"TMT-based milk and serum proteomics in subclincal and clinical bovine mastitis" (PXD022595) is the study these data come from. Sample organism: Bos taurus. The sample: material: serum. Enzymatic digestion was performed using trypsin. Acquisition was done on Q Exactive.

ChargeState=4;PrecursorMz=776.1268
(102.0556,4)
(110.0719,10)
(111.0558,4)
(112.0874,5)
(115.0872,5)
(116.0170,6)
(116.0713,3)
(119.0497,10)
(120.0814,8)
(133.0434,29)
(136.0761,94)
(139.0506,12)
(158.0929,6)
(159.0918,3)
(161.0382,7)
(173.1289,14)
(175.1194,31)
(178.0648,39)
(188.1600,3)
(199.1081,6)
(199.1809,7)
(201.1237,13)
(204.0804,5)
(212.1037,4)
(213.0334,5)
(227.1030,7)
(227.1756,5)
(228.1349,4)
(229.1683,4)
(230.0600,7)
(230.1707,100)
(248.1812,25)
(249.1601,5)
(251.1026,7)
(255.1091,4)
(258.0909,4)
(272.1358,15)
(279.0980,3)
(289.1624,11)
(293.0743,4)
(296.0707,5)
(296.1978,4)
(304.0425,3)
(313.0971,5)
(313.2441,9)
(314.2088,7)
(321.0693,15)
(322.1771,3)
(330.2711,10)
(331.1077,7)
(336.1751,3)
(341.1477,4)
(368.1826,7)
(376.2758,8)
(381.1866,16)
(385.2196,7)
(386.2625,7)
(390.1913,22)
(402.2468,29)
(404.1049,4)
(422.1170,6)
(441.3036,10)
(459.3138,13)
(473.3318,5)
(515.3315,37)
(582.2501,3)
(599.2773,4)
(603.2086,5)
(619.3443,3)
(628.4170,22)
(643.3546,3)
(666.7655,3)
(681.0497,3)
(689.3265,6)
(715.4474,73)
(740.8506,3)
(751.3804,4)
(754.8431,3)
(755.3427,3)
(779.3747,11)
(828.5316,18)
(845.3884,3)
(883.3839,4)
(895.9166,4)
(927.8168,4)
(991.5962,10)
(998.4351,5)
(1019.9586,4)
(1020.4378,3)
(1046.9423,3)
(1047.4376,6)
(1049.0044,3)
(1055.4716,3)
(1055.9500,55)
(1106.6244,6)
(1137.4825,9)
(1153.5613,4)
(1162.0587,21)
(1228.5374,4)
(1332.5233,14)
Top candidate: C[Carbamidomethyl]C[Carbamidomethyl]TK[TMT6plex]PESERMPC[Carbamidomethyl]TEDYLSLILNR
Estimated confidence: confident
Formula: C126[13C]4H214N35[15N]O43S4
Calculated mass: 3100.4653 Da
Matched intensity: 74%
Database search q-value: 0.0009
Source protein: Albumin (ALB, P02769)
Species: Bos taurus
Measured neutral mass: 3100.478 Da
Marked peaks: 102.06 (immonium E), 112.09 (immonium R-NH3), 133.04 (a_1), 136.08 (immonium Y), 158.09 (y_1-NH3), 173.13 (internal LS-CO), 175.12 (y_1), 199.11 (internal PE-CO), 199.18 (internal LI-CO), 201.12 (internal LS), 227.10 (internal PE), 227.18 (internal LI), 228.13 (internal LN), 230.17 (tag ion), 251.10 (internal DY-CO), 258.09 (internal PC[Carbamidomethyl]), 272.14 (y_2-NH3), 279.10 (internal DY), 289.16 (y_2), 293.07 (a_2), 296.20 (internal LSL-H2O), 314.21 (internal LSL), 321.07 (b_2), 381.19 (b_4-H2O²⁺), 385.22 (y_3-NH3), 390.19 (b_4²⁺), 402.25 (y_3), 404.10 (b_3-H2O), 422.12 (b_3), 441.30 (internal TK[TMT6plex]-H2O), 459.31 (internal TK[TMT6plex]), 515.33 (y_4), 599.28 (internal PESER), 603.21 (internal PC[Carbamidomethyl]TED), 619.34 (internal C[Carbamidomethyl]TK[TMT6plex]), 628.42 (y_5), 689.33 (b_9²⁺), 715.45 (y_6), 751.38 (a_4), 754.84 (b_10²⁺), 755.34 (b_10²⁺ iso1), 779.37 (b_4), 828.53 (y_7), 883.38 (b_12²⁺), 927.82 (y_21³⁺), 991.60 (y_8), 998.44 (b_14²⁺), 1046.94 (b_15-H2O²⁺), 1047.44 (b_15-NH3²⁺), 1049.00 (y_17²⁺), 1055.95 (b_15²⁺), 1106.62 (y_9), 1137.48 (b_16²⁺), 1162.06 (y_19²⁺), 1228.54 (b_18-H2O²⁺)